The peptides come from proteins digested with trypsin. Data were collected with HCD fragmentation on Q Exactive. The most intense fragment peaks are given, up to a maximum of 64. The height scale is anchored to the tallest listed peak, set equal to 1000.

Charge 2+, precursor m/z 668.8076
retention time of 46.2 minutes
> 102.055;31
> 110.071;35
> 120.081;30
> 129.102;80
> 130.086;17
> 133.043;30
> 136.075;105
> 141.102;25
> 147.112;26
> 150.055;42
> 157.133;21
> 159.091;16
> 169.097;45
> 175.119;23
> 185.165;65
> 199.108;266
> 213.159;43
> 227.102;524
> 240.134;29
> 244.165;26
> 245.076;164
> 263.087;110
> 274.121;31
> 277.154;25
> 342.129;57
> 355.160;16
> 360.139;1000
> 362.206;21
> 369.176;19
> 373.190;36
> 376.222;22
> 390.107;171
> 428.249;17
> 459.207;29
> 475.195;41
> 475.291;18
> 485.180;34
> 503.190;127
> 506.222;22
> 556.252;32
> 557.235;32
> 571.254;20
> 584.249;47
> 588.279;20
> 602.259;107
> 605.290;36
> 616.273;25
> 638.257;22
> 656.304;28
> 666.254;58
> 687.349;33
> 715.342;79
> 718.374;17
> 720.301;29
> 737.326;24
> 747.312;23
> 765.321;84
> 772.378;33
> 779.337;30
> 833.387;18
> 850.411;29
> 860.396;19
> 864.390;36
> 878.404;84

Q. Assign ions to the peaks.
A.
- y2, 263.087
- y3, 360.139
- y4, 459.207
- b2, 213.159
- b3, 373.190
- b6, 602.259
- b7, 715.342
- b8, 878.404
- y2-18, 245.076
- y3-18, 342.129
- b6-18, 584.249
- b8-18, 860.396
- a2, 185.165
- a7, 687.349
- a8, 850.411
- int PE-28, 199.108
- int PE, 227.102
- int LC[Carbamidomethyl], 274.121
- int IY, 277.154
- int IYV, 376.222
- int C[Carbamidomethyl]GGD, 390.107
- imm E, 102.055
- imm C(cam), 133.043
- imm Y, 136.075

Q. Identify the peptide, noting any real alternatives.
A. VLC[Carbamidomethyl]GGDIYVPED
Confidence: almost certain
Also possible: none in contention

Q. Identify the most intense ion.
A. The ion observed at m/z 360.139 is y3. It represents the last 3 residues (PED), charge 1+.

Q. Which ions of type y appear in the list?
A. y2, y3 and y4.

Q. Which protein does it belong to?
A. 4-trimethylaminobutyraldehyde dehydrogenase (ALDH9A1, P49189), residues 353 to 364.

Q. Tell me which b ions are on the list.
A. b2, b3, b6, b7 and b8.